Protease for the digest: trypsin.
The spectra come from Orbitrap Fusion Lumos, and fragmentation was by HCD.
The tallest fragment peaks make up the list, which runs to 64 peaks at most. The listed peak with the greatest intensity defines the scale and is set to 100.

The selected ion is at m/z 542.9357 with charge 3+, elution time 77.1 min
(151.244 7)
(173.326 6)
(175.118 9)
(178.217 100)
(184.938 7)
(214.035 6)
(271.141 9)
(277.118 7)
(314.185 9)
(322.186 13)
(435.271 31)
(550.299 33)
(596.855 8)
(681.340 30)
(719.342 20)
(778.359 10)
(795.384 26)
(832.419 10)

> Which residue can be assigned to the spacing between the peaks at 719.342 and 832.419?
Peak-to-peak difference 113.077; matches leucine or isoleucine (L/I), residue mass 113.084.

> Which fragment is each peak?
{"y1": 175.118, "y2": 322.186, "y3": 435.271, "y4": 550.299, "y5": 681.340, "y6": 795.384, "b2": 314.185, "b5": 719.342, "b6": 832.419, "y6-NH3": 778.359, "internal FE": 277.118}

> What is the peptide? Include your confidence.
{"AK(+114.04)FEELNMDLFR": 0.99}

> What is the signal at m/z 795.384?
Peak at m/z 795.384, assigned y6: the last 6 residues (NMDLFR), charge 1+.

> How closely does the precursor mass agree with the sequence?
The theoretical value, m/z 542.9363, yields a relative error of -1.2 ppm.

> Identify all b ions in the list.
b2, b5 and b6.